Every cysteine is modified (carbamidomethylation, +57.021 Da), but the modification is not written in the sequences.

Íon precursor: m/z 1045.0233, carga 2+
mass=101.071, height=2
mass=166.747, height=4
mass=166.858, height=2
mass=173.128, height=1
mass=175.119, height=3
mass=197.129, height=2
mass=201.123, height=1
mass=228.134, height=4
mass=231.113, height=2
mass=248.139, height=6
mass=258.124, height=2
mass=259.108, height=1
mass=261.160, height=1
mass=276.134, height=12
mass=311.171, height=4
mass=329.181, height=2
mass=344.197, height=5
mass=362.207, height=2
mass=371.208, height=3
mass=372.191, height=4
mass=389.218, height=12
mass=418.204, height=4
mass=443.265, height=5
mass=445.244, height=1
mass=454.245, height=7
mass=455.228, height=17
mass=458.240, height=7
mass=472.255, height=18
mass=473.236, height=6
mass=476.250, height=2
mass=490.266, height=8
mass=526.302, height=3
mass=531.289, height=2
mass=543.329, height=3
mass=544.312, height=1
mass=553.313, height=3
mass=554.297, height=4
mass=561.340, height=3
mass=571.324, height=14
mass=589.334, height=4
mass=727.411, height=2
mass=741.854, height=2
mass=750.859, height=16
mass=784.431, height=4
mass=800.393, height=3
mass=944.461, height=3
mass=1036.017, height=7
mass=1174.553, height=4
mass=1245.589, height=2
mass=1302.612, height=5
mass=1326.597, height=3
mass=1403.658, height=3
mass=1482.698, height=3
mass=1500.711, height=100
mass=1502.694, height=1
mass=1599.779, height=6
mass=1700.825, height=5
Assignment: QFLTVPTGAETCGPVIQDR (0.99)
Modifications: only the fixed ones | Elemental formula: C90H145N25O30S | Theoretical neutral mass: 2088.0310 Da | Share of listed intensity explained: 79% | Bonds covered: 14 of 18 | Precursor neutral mass: 2088.032 Da | Residues the ladder does not order: Q1-F2, E10-T11, P14-V15, Q17-D18
Fragment matches:
- a1, 101.071
- int. TV-CO, 173.128
- y1, 175.119
- int. VP, 197.129
- int. TV, 201.123
- a2, 248.139
- b2-H2O, 258.124
- b2-NH3, 259.108
- int. FL, 261.160
- b2, 276.134
- int. FLT-H2O, 344.197
- int. FLT, 362.207
- b3-H2O, 371.208
- b3-NH3, 372.191
- b3, 389.218
- y3, 418.204
- b4-H2O, 472.255
- b4-NH3, 473.236
- b4, 490.266
- y4, 531.289
- a5, 561.340
- b5-H2O, 571.324
- b5, 589.334
- y6, 727.411
- y14-H2O++, 741.854
- y14++, 750.859
- y7, 784.431
- y15++, 800.393
- y8, 944.461
- precursor-H2O++, 1036.017
- y10, 1174.553
- y11, 1245.589
- y12, 1302.612
- y13, 1403.658
- y14-H2O, 1482.698
- y14, 1500.711
- y15, 1599.779
- y16, 1700.825

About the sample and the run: Digested with trypsin. For these measurements the instrument was Orbitrap Exploris 480 and fragmentation was done by HCD.